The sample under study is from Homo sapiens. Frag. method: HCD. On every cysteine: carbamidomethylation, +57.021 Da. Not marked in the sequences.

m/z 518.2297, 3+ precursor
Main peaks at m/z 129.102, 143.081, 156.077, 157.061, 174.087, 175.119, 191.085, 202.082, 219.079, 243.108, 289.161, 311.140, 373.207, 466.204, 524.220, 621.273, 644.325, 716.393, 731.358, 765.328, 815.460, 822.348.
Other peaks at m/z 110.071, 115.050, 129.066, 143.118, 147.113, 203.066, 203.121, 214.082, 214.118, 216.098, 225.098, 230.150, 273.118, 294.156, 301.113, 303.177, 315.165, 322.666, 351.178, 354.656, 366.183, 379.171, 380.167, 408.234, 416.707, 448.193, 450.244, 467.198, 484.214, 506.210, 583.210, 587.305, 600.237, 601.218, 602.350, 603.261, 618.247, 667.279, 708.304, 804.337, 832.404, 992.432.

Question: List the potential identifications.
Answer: NSGSSQGLGGSPGSHSH - 99%

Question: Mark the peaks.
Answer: 156.077 -> y1; 243.108 -> y2; 380.167 -> y3; 467.198 -> y4; 524.220 -> y5; 621.273 -> y6; 311.140 -> y6^2+; 708.304 -> y7; 354.656 -> y7^2+; 765.328 -> y8; 822.348 -> y9; 202.082 -> b2; 618.247 -> b7; 225.098 -> y2-H2O; 506.210 -> y5-H2O; 603.261 -> y6-H2O; 804.337 -> y9-H2O; 600.237 -> b7-H2O; 601.218 -> b7-NH3; 174.087 -> a2; 273.118 -> internal SQG; 315.165 -> internal LGGS; 379.171 -> internal PGSH; 466.204 -> internal PGSHS; 110.071 -> Imm-H
Further peaks fit a co-eluting peptide: SDTSGHFQR, 2+, precursor 517.74. Ions: 175.119 -> y1; 203.066 -> b2; 303.177 -> y2; 450.244 -> y3; 587.305 -> y4; 644.325 -> y5; 731.358 -> y6; 832.404 -> y7